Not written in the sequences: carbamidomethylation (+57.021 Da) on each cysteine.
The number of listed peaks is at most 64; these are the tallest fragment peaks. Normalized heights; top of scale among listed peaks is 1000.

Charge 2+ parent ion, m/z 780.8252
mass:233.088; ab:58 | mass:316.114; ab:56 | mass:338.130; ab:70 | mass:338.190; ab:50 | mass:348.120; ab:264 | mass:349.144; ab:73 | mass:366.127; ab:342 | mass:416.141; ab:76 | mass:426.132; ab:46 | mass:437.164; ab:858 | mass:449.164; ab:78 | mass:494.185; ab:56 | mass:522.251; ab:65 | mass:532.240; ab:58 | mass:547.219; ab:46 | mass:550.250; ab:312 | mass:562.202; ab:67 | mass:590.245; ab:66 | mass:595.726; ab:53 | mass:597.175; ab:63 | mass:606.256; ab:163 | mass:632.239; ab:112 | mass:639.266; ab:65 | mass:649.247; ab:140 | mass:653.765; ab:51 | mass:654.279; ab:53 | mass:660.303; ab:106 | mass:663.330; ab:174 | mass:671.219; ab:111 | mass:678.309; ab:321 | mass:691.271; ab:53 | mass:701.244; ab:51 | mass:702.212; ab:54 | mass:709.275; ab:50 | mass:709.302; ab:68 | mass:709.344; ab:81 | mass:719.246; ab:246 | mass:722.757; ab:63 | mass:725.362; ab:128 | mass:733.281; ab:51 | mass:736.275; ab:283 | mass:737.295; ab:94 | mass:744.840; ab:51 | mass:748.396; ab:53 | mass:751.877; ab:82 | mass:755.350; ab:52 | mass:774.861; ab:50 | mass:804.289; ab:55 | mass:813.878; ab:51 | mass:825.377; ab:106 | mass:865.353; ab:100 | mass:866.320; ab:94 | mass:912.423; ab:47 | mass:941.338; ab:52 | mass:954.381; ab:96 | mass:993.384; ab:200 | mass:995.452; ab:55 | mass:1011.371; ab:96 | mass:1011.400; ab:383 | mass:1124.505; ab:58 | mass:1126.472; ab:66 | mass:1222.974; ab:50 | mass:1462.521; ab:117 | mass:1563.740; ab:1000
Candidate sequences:
1. DSYAIGAFSSEGNNE - 0.99
Modified residues: none
Formula: C65H93N17O28
Share of listed intensity explained: 50%
Bonds covered: 8 of 14
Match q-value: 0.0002
Protein's organism: Caulobacter vibrioides
Neutral mass: 1559.636 Da
Cleavage: one end was not made by the enzyme
Residues whose order the peaks leave open: D1-Y3, E11-E15
Matched peaks:
mass:233.088; ab:58; label:? | mass:316.114; ab:56; label:? | mass:338.130; ab:70; label:a3 | mass:338.190; ab:50; label:? | mass:348.120; ab:264; label:b3-H2O | mass:349.144; ab:73; label:? | mass:366.127; ab:342; label:b3 | mass:416.141; ab:76; label:y4-NH3 | mass:426.132; ab:46; label:? | mass:437.164; ab:858; label:b4 | mass:449.164; ab:78; label:? | mass:494.185; ab:56; label:? | mass:522.251; ab:65; label:? | mass:532.240; ab:58; label:b5-H2O | mass:547.219; ab:46; label:? | mass:550.250; ab:312; label:b5 | mass:562.202; ab:67; label:y5 | mass:590.245; ab:66; label:? | mass:595.726; ab:53; label:? | mass:597.175; ab:63; label:? | mass:606.256; ab:163; label:? | mass:632.239; ab:112; label:? | mass:639.266; ab:65; label:? | mass:649.247; ab:140; label:y6 | mass:653.765; ab:51; label:? | mass:654.279; ab:53; label:? | mass:660.303; ab:106; label:b7-H2O | mass:663.330; ab:174; label:? | mass:671.219; ab:111; label:? | mass:678.309; ab:321; label:b7 | mass:691.271; ab:53; label:? | mass:701.244; ab:51; label:? | mass:702.212; ab:54; label:? | mass:709.275; ab:50; label:? | mass:709.302; ab:68; label:? | mass:709.344; ab:81; label:? | mass:719.246; ab:246; label:y7-NH3 | mass:722.757; ab:63; label:? | mass:725.362; ab:128; label:? | mass:733.281; ab:51; label:? | mass:736.275; ab:283; label:y7 | mass:737.295; ab:94; label:? | mass:744.840; ab:51; label:? | mass:748.396; ab:53; label:? | mass:751.877; ab:82; label:? | mass:755.350; ab:52; label:? | mass:774.861; ab:50; label:? | mass:804.289; ab:55; label:? | mass:813.878; ab:51; label:? | mass:825.377; ab:106; label:b8 | mass:865.353; ab:100; label:? | mass:866.320; ab:94; label:y8-NH3 | mass:912.423; ab:47; label:b9 | mass:941.338; ab:52; label:? | mass:954.381; ab:96; label:y9 | mass:993.384; ab:200; label:y10-H2O | mass:995.452; ab:55; label:? | mass:1011.371; ab:96; label:? | mass:1011.400; ab:383; label:y10 | mass:1124.505; ab:58; label:y11 | mass:1126.472; ab:66; label:? | mass:1222.974; ab:50; label:? | mass:1462.521; ab:117; label:? | mass:1563.740; ab:1000; label:?

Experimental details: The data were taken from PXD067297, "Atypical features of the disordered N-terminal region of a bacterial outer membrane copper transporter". Sample from Caulobacter vibrioides NA1000. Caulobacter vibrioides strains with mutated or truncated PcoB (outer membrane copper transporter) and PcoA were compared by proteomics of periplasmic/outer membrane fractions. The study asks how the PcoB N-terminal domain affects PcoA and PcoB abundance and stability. Sample conditions: strain: NA1000; medium: PYE. The peptides result from digestion with trypsin. Mass spectrometer used: timsTOF Pro.